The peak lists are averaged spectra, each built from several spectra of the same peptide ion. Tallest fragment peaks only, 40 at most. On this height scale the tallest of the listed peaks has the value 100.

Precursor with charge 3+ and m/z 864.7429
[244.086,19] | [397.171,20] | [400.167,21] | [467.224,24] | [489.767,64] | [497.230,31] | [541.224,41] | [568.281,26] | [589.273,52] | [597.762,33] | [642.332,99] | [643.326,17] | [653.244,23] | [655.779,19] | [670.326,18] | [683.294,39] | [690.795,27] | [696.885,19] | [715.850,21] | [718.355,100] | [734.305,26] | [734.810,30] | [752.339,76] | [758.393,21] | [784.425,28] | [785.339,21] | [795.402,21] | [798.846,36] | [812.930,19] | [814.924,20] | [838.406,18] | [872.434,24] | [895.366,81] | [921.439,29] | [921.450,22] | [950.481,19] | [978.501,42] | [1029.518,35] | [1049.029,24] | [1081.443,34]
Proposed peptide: HTDLTDPDWLDASFLLYDETPK
Confidence: very high, 99%
Chemical formula: C118H170N26O40
Monoisotopic mass: 2591.2068 Da
Share of listed intensity explained: 55%
Residues whose order the peaks leave open: H1-L4, P7-D8, D18-K22
Matched peaks:
[244.086,19] "unassigned" | [397.171,20] "unassigned" | [400.167,21] "unassigned" | [467.224,24] "b4" | [489.767,64] "y8++" | [497.230,31] "unassigned" | [541.224,41] "b9++" | [568.281,26] "b5" | [589.273,52] "y5" | [597.762,33] "b10++" | [642.332,99] "y11++" | [643.326,17] "unassigned" | [653.244,23] "unassigned" | [655.779,19] "unassigned" | [670.326,18] "unassigned" | [683.294,39] "b6" | [690.795,27] "b12++" | [696.885,19] "unassigned" | [715.850,21] "unassigned" | [718.355,100] "unassigned" | [734.305,26] "b13++" | [734.810,30] "b13++ isotope" | [752.339,76] "y6" | [758.393,21] "unassigned" | [784.425,28] "unassigned" | [785.339,21] "unassigned" | [795.402,21] "unassigned" | [798.846,36] "b14-H2O++" | [812.930,19] "unassigned" | [814.924,20] "unassigned" | [838.406,18] "unassigned" | [872.434,24] "unassigned" | [895.366,81] "b8" | [921.439,29] "unassigned" | [921.450,22] "unassigned" | [950.481,19] "unassigned" | [978.501,42] "y8" | [1029.518,35] "unassigned" | [1049.029,24] "unassigned" | [1081.443,34] "b9"

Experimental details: Sample organism: Zea mays. Precursor fragmentation: CID.